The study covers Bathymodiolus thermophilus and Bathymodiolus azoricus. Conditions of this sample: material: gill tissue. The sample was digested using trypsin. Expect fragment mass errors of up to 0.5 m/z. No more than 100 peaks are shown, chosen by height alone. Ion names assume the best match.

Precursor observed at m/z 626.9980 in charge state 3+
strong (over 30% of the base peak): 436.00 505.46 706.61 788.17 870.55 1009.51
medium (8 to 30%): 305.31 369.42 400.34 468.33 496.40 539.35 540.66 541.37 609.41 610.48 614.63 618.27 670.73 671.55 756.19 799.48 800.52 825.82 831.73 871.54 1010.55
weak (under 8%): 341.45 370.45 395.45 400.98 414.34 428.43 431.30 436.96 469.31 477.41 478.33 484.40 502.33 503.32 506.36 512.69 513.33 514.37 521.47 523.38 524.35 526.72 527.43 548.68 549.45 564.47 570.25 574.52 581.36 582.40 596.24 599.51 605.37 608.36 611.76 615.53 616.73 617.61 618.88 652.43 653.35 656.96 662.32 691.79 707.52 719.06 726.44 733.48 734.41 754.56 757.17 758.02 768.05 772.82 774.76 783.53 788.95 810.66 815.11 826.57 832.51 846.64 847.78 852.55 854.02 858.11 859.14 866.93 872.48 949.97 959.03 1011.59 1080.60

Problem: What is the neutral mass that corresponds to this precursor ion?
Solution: Neutral mass: 1877.972 Da; formula: (m/z − 1.00728) × 3.

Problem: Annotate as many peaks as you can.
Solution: 305.31 -> y3, 468.33 -> y4, 539.35 -> y5, 783.53 -> y7, 1009.51 -> y9, 505.46 -> y9^2+, 1080.60 -> y10, 756.19 -> y14^2+, 369.42 -> b3, 523.38 -> b5, 799.48 -> b7, 400.34 -> b7^2+, 870.55 -> b8, 436.00 -> b8^2+, 614.63 -> b11^2+, 706.61 -> b13^2+, 788.17 -> b14^2+, 831.73 -> b15^2+, 496.40 -> y9-H2O^2+, 540.66 -> y10^2+ or b10-NH3^2+, 670.73 -> b12^2+ or y12-NH3^2+, 370.45 -> b3 13C, 469.31 -> y4 13C, 800.52 -> b7 13C, 871.54 -> b8 13C, 1010.55 -> y9 13C

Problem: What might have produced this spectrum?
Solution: RLVPGFEAPEMLAYSAK, probability 99%

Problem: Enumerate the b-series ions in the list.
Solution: b3, b5, b7, b8, b11, b13, b14 and b15.

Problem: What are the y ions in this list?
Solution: y3, y4, y5, y7, y9, y10 and y14.